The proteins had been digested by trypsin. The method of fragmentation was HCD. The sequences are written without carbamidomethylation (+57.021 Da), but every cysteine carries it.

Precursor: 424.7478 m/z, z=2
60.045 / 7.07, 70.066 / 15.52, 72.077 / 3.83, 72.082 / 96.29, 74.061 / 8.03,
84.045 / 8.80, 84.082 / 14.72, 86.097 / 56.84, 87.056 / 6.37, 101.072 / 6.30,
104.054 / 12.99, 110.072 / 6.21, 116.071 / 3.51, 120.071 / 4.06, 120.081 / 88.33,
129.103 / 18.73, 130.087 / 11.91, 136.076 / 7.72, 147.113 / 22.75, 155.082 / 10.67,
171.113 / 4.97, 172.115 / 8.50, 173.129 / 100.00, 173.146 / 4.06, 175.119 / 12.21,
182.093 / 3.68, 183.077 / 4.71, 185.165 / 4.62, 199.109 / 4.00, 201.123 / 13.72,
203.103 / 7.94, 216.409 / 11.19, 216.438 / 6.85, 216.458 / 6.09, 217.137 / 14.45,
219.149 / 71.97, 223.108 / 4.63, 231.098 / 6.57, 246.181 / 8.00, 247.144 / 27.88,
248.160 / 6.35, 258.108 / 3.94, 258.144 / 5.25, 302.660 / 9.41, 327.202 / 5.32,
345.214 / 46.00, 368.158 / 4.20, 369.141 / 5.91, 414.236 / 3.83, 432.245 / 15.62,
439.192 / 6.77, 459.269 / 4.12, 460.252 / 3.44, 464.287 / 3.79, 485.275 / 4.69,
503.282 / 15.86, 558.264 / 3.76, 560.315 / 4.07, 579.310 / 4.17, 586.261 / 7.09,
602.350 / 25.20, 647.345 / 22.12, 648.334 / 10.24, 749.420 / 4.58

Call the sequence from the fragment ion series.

In neutral form, the 2+ precursor at m/z 424.7478 has a mass of 847.481 Da.

The y ladder begins at 19.018 (water plus a proton) and is read from the C-terminus:
y1 147.113: +128.095 = K
y2 248.160: +101.047 = T
y3 345.214: +97.054 = P
y4 432.245: +87.031 = S
y5 503.282: +71.037 = A
y6 602.350: +99.068 = V
y7 749.420: +147.070 = F
From the last y ion up to MH+: 99.07 = V

The spectrum matches VFVASPTK, whose calculated mass is 847.480 Da.

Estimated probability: 99%
Ions assigned: y1 at 147.11; y2 at 248.16; y3 at 345.21; y4 at 432.25; y5 at 503.28; y6 at 602.35; y7 at 749.42; b2 at 247.14; y1-H2O at 129.10; y1-NH3 at 130.09; y3-H2O at 327.20; y4-H2O at 414.24; y5-H2O at 485.28; a2 at 219.15; internal-VA at 171.11; internal-PT at 199.11; internal-VAS at 258.14; imm(S) at 60.05; imm(P) at 70.07; imm(V) at 72.08; imm(T) at 74.06; imm(K-NH3) at 84.08; imm(F) at 120.08